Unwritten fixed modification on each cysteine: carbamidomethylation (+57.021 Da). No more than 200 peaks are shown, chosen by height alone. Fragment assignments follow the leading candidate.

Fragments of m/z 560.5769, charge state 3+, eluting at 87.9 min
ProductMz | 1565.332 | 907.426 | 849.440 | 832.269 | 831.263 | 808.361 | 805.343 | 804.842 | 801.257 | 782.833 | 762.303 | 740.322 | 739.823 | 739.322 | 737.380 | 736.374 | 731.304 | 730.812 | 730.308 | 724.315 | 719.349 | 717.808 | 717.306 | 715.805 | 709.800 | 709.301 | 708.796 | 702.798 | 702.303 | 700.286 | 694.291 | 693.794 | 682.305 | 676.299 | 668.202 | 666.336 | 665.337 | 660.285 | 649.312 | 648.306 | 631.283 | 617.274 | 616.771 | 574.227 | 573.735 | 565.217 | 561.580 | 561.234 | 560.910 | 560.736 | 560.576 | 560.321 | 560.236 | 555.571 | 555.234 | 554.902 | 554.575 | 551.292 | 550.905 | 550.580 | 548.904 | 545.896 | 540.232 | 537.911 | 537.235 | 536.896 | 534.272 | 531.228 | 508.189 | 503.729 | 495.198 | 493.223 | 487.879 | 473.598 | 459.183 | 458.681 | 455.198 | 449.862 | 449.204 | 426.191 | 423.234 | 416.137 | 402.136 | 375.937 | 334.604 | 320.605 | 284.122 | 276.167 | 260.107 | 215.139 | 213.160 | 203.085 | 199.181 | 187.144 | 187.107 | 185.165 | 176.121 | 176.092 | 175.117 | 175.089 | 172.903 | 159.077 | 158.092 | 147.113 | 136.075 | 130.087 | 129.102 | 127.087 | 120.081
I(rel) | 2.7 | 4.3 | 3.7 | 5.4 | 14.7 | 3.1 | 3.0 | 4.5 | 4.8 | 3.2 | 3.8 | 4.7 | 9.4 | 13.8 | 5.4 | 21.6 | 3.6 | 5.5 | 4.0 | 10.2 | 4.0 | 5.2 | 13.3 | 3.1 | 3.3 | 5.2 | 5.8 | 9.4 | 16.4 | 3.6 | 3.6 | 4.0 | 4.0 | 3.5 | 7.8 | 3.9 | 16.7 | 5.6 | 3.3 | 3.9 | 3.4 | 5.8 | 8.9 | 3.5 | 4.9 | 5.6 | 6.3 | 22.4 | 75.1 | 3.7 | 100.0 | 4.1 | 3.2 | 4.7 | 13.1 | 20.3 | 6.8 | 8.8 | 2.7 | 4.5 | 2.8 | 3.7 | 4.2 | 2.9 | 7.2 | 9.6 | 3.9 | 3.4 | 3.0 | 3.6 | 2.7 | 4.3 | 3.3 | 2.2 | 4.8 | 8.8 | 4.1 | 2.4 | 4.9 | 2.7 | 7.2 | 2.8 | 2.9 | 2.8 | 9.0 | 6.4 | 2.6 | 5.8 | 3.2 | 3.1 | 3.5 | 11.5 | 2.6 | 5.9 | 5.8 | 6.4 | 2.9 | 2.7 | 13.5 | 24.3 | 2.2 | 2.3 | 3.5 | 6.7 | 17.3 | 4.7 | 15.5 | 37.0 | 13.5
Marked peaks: imm. F = 120.081, imm. Y = 136.075, y1-NH3 = 158.092, a2 = 175.089, y1 = 175.117, a2 iso1 = 176.092, y1 iso1 = 176.121, b2 = 203.085, y2 = 276.167, y3 = 423.234, y4-NH3 = 534.272, y13 3+ = 536.896, y13 3+ iso1 = 537.235, y4 = 551.292, parent-H2O 3+ = 554.575, parent-NH3 3+ = 554.902, parent-NH3 3+ iso1 = 555.234, parent-NH3 3+ iso2 = 555.571, parent 3+ = 560.576, parent 3+ iso1 = 560.910, y5-NH3 = 648.306, y5-NH3 iso1 = 649.312, y5 = 665.337, y5 iso1 = 666.336, b6 = 668.202, y11 2+ = 682.305, y6-NH3 = 719.349, y12-NH3 2+ = 730.812, y6 = 736.374, y6 iso1 = 737.380, y12 2+ = 739.322, y12 2+ iso1 = 739.823, y12 2+ iso2 = 740.322, y13 2+ = 804.842, y13 2+ iso1 = 805.343, b7 = 831.263, b7 iso1 = 832.269
Peptide: AMNSPEYIANQFTR, carrying a calcium ion in place of two protons (+37.947 Da) at an undetermined site
Confidence in the match: 0.90
From protein: Processing protease (BATR1942_06235, A0ABM5LWW2)
Taxon: Bacillus atrophaeus

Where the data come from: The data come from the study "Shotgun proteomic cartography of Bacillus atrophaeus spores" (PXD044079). The sample under study is from Bacillus atrophaeus ATCC 9372. Sample details: strain: ATCC 9372; material: spores; extract: SDS-PAGE single band, trypsin digest. The enzyme used for digestion was trypsin. For these measurements the instrument was Q Exactive HF.